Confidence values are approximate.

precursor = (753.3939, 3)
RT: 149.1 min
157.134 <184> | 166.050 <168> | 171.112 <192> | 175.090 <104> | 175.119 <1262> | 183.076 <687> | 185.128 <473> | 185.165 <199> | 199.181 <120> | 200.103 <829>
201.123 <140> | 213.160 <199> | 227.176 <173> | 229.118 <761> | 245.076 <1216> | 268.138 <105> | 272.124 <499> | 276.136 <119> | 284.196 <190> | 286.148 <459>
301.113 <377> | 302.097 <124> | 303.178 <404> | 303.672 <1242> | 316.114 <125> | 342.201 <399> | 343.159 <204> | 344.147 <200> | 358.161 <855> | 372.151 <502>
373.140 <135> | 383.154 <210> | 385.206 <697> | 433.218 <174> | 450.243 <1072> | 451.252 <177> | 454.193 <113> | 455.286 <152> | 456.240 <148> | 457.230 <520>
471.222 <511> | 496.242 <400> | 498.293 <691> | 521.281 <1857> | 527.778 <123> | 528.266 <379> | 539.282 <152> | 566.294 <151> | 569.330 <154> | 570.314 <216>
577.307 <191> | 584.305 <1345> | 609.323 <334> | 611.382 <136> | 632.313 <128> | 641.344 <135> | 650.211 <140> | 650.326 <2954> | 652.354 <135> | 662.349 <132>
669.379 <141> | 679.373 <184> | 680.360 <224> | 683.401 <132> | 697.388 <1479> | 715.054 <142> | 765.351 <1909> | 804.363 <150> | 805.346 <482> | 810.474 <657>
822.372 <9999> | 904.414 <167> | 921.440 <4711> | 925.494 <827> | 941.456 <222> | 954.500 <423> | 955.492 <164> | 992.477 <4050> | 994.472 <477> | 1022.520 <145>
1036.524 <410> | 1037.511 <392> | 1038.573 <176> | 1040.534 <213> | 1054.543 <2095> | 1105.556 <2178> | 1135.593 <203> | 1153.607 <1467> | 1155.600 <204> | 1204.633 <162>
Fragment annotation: 175.119 y1 +R, 303.178 y2 +Q, 450.243 y3 +F, 521.281 y4 +A, 650.326 y5 +E, 765.351 y6 +D, 822.372 y7 +G, 921.440 y8 +V, 992.477 y9 +A, 1105.556 y10 +L, 1204.633 y11 +V, 200.103 b2 +AQ, 372.151 b4 +GD, 471.222 b5 +V, 584.305 b6 +L, 697.388 b7 +I, 810.474 b8 +L, 925.494 b9 +D, 1054.543 b10 +E, 1153.607 b11 +V, 286.148 y2-NH3, 433.218 y3-NH3, 632.313 y5-H2O, 804.363 y7-H2O, 805.346 y7-NH3, 904.414 y8-NH3, 183.076 b2-NH3, 454.193 b5-NH3, 566.294 b6-H2O, 679.373 b7-H2O, 680.360 b7-NH3, 1036.524 b10-H2O, 1037.511 b10-NH3, 1135.593 b11-H2O, 157.134 int(LA-CO), 171.112 int(AV), 185.128 int(LA), 185.165 int(VL-CO), 199.181 int(LI-CO), 201.123 int(LD-CO), 213.160 int(VL), 227.176 int(LI), 229.118 int(LD), 245.076 int(DE), 272.124 int(GDV), 276.136 int(FQ), 284.196 int(VLA), 301.113 int(QGD), 302.097 int(GDE), 316.114 int(DEA), 342.201 int(ILD), 343.159 int(AVGD), 344.147 int(DEV), 358.161 int(LDE), 385.206 int(GDVL), 455.286 int(LILD), 457.230 int(LDEV)
Rank 1: AQGDVLILDEVLAVGDEAFQR
How sure: secure, 99%
Chemical formula: C99H160N26O34
Calculated monoisotopic mass: 2257.1590 Da
Precursor error: +0.4 ppm
Intensity explained: 87%
Bond coverage: 18 of 20
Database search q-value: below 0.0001
Measured neutral mass: 2257.160 Da

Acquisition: The analysed material came from Streptococcus mutans serotype C. Conditions of this sample: material: cytoplasmic membrane; medium: Terleckyj defined medium; genotype: wild type. Enzymatic digestion was performed using trypsin. Measurements were performed with Q Exactive HF as the instrument.